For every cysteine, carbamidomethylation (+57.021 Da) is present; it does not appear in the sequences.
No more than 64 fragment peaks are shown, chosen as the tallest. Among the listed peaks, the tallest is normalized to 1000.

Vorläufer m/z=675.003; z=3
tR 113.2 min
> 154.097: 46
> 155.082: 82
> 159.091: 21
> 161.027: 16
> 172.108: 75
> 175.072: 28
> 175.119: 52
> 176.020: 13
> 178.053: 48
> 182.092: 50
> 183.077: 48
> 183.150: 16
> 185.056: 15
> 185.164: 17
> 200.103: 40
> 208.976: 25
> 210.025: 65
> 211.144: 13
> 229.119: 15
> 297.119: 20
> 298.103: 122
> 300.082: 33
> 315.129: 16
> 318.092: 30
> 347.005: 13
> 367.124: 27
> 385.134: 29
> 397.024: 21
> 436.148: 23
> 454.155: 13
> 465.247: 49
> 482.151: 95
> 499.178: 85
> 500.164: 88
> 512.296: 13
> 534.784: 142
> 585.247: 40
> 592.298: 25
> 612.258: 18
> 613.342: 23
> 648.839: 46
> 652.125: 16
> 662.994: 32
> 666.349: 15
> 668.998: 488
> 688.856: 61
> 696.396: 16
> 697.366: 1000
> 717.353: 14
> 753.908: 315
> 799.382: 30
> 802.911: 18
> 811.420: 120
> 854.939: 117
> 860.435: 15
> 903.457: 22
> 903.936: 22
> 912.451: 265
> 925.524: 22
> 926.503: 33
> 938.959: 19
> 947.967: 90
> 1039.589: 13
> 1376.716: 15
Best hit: QADSDIPLDRLTISYCR
Conf.: confident, 99%
Cleavages seen: 13 of 16 | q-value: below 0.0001 | Protein: Large ribosomal subunit protein mL62 (MRPL58, Q14197) | Residues: 67-83 | Species: Homo sapiens | Measured neutral mass: 2021.987 Da
Fragment ions:
y1	175.119
y4	585.247
y6	799.382
y7	912.451
y8²⁺	534.784
y9²⁺	592.298
y10²⁺	648.839
y11²⁺	697.366
y12²⁺	753.908
y13²⁺	811.420
y14²⁺	854.939
y16²⁺	947.967
b2	200.103
b3	315.129
y11-NH3²⁺	688.856
y13-NH3²⁺	802.911
y15-NH3²⁺	903.936
y16-H2O²⁺	938.959
b2-H2O	182.092
b2-NH3	183.077
b3-H2O	297.119
b3-NH3	298.103
b4-NH3	385.134
b5-H2O	499.178
b5-NH3	500.164
b6-H2O	612.258
a2	172.108
p-H2O³⁺	668.998
IP-CO internal	183.150
IP internal	211.144
DI internal	229.119
DSD-H2O internal	300.082
DSD internal	318.092

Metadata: The study's record names Homo sapiens and Mus musculus. The sample was digested using trypsin. The instrument used was Q Exactive.